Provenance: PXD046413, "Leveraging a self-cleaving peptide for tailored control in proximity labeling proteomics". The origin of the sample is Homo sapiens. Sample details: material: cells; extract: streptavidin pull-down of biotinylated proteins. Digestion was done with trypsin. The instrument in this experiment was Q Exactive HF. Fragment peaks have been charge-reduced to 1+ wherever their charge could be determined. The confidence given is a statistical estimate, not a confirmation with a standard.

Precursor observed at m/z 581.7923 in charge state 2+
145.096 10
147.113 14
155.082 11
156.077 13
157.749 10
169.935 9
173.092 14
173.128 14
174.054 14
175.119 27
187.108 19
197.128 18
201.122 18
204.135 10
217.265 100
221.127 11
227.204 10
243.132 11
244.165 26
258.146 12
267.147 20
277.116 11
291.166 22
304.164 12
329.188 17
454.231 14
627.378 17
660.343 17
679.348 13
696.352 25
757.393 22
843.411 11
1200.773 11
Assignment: ATFFEIYSGK
Chance of being right: 0.99
Molecular formula: C56H79N11O16
Calculated mass: 1161.5706 Da
Precursor mass error: -0.5 ppm
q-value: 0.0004
Annotated peaks: 147.113 (y1), 204.135 (y2), 291.166 (y3), 454.231 (y4), 696.352 (y6), 843.411 (y7), 173.092 (b2), 187.108 (y2-17), 155.082 (b2-18), 145.096 (a2)